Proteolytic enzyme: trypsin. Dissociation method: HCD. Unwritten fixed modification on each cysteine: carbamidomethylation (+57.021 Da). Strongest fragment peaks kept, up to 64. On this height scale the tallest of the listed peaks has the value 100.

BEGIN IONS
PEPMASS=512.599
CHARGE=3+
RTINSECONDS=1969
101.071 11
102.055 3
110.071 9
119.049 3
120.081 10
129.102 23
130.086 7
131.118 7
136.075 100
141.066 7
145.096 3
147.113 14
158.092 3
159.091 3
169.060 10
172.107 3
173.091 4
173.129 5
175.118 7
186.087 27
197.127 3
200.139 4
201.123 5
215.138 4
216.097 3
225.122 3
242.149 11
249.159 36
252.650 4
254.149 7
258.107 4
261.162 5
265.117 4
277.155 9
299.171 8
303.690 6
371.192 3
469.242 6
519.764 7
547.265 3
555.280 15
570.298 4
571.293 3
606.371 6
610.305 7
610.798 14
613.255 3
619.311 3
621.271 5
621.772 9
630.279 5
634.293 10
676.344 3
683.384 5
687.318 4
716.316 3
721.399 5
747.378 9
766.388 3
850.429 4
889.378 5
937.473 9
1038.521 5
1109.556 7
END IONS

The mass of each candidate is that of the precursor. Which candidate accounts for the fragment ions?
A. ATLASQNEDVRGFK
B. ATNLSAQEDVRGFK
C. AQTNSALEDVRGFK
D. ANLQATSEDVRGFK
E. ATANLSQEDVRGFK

D, peptide ANLQATSEDVRGFK. Matched fragment ions of the b and y series: 6 for A, 6 for B, 5 for C, 13 for D and 6 for E.

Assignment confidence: 0.99
Labelled peaks: 101.07 = Q immonium, 102.06 = E immonium, 120.08 = F immonium, 129.10 = y1-H2O, 130.09 = y1-NH3, 147.11 = y1, 158.09 = a2, 169.06 = b2-NH3, 186.09 = b2, 277.16 = y2-NH3, 299.17 = b3, 303.69 = y5++, 469.24 = y8++, 519.76 = y9++, 555.28 = y10++, 606.37 = y5, 610.31 = y11-H2O++, 610.80 = y11-NH3++, 619.31 = y11++, 721.40 = y6, 937.47 = y8, 1038.52 = y9, 1109.56 = y10